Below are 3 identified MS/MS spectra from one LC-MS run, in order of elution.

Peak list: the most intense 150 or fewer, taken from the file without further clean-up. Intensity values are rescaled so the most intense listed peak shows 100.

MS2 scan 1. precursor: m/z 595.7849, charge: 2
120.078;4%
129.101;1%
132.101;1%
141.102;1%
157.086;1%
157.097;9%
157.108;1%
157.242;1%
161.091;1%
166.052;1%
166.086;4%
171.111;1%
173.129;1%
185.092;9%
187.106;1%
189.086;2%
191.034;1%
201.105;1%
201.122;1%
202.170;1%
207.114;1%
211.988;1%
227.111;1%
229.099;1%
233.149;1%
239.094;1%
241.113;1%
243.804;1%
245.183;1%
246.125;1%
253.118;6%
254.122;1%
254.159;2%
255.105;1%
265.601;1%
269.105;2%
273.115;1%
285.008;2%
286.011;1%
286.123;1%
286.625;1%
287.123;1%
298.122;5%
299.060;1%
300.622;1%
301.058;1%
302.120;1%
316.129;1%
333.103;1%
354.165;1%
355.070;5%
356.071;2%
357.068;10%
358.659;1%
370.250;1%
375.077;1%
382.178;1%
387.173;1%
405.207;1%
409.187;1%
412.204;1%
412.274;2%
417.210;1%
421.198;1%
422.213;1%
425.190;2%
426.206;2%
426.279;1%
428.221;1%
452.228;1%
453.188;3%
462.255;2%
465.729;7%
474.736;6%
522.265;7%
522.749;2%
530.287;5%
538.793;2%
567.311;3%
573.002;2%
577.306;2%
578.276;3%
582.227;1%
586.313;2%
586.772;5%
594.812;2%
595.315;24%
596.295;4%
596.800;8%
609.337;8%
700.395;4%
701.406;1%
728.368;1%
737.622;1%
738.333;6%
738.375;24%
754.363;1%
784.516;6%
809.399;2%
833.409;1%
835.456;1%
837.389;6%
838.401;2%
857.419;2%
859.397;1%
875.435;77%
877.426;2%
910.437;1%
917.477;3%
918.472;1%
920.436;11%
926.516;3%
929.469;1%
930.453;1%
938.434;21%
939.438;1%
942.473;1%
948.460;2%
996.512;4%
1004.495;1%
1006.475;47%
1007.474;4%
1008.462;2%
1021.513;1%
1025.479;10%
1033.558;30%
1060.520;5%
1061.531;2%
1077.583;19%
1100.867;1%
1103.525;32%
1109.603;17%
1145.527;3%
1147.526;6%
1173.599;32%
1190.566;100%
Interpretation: SPMHERVTSF
Posterior probability: 99%
Modifications: none
Fragment annotation: 166.086 (y1), 253.118 (y2), 354.165 (y3), 609.337 (y5), 738.375 (y6), 875.435 (y7), 1006.475 (y8), 1103.525 (y9), 185.092 (b2), 316.129 (b3), 453.188 (b4), 582.227 (b5), 738.333 (b6), 837.389 (b7), 938.434 (b8), 1025.479 (b9), 857.419 (y7-H2O), 298.122 (b3-H2O), 920.436 (b8-H2O), 1008.462 (b9-NH3), 157.097 (a2), 586.772 (precursor-H2O++), 161.091 (TS-CO internal), 173.129 (VT-CO internal), 189.086 (TS internal), 201.105 (PM-CO internal), 201.122 (VT internal), 229.099 (PM internal), 241.113 (MH-CO internal), 269.105 (MH internal), 120.078 (immonium F), 254.122 (y2 13C), 939.438 (b8 13C), 1007.474 (y8 13C)

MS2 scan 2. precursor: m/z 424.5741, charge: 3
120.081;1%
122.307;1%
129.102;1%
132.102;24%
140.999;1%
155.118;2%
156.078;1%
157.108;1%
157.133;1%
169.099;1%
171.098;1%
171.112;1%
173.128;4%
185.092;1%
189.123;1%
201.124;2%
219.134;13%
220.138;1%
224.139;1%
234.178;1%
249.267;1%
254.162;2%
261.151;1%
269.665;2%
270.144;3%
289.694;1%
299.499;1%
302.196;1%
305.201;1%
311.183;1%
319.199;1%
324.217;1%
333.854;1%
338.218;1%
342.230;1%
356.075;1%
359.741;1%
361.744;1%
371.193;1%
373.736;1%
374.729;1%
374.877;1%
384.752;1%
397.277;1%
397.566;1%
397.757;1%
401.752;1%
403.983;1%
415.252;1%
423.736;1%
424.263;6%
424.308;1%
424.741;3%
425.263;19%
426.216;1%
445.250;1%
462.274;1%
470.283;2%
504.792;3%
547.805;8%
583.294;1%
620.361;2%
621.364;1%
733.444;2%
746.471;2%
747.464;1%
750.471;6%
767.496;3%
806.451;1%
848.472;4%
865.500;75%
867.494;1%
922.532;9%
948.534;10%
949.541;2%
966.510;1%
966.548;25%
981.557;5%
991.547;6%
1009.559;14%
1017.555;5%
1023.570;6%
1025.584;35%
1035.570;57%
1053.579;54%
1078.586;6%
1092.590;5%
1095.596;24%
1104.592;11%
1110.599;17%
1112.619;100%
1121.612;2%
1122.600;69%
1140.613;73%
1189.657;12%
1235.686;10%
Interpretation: RPQRVLDTSSL
Posterior probability: 99%
Modifications: none
Fragment annotation: 132.102 (y1), 219.134 (y2), 254.162 (b2), 269.665 (b4++), 319.199 (b5++), 750.471 (b6), 865.500 (b7), 966.548 (b8), 1053.579 (b9), 1140.613 (b10), 201.124 (y2-H2O), 261.151 (b4-NH3++), 620.361 (b5-NH3), 733.444 (b6-NH3), 848.472 (b7-NH3), 948.534 (b8-H2O), 1035.570 (b9-H2O), 1122.600 (b10-H2O), 1025.584 (a9), 1112.619 (a10), 220.138 (y2 13C), 621.364 (b5-NH3 13C), 949.541 (b8-H2O 13C)

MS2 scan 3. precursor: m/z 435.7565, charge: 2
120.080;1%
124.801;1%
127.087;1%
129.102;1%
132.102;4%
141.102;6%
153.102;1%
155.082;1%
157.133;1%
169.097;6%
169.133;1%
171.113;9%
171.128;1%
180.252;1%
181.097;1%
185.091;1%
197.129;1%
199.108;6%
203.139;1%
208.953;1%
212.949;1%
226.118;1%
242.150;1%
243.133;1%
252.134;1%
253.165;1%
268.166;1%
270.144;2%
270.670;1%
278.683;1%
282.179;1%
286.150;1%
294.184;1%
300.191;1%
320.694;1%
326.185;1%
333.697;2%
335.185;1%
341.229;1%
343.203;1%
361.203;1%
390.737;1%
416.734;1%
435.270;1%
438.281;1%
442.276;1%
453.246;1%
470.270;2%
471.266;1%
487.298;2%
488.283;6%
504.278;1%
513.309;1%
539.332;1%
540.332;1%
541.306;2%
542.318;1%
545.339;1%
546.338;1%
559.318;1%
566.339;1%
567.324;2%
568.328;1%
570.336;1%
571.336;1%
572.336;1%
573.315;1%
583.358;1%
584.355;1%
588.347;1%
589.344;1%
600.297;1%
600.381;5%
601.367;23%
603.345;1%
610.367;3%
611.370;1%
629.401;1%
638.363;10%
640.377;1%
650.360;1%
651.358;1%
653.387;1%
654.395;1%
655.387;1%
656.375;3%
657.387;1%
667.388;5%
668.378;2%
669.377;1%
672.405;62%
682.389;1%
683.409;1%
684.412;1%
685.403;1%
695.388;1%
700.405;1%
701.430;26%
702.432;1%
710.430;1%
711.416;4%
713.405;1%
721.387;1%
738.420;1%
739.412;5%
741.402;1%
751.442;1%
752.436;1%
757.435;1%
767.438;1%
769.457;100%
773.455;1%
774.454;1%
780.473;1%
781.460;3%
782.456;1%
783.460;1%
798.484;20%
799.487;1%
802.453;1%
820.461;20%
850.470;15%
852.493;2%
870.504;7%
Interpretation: TPALREAL
Posterior probability: 98%
Modifications: none
Fragment annotation: 132.102 (y1), 203.139 (y2), 488.283 (y4), 601.367 (y5), 672.405 (y6), 769.457 (y7), 199.108 (b2), 270.144 (b3), 539.332 (b5), 668.378 (b6), 739.412 (b7), 470.270 (y4-H2O), 583.358 (y5-H2O), 654.395 (y6-H2O), 751.442 (y7-H2O), 752.436 (y7-NH3), 181.097 (b2-H2O), 252.134 (b3-H2O), 650.360 (b6-H2O), 361.203 (b7-H2O++), 171.113 (a2), 242.150 (a3), 640.377 (a6), 711.416 (a7), 870.504 (precursor), 141.102 (PA-CO internal), 169.097 (PA internal), 282.179 (PAL internal), 286.150 (RE internal), 341.229 (ALR internal), 438.281 (PALR internal), 567.324 (PALRE internal), 638.363 (PALREA internal), 540.332 (b5 13C), 568.328 (PALRE internal 13C), 651.358 (b6-H2O 13C), 669.377 (b6 13C)

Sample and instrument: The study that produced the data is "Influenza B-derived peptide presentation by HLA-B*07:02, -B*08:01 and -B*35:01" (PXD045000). Taxon: Homo sapiens. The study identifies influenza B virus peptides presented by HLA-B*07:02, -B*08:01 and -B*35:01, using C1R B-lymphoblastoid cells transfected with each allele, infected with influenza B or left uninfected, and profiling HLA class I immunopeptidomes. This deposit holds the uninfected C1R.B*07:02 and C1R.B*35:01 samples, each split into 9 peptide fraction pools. Sample conditions: strain: C1R.B*07:02; material: B-lymphoblastoid cells; genotype: transfected with HLA-B*07:02; treatment: uninfected; extract: HLA class I peptides immunopurified with W6/32 antibody; fraction: pool 4. Keep in mind that nobody digested this sample with a protease before measuring it. Instrument | Q Exactive.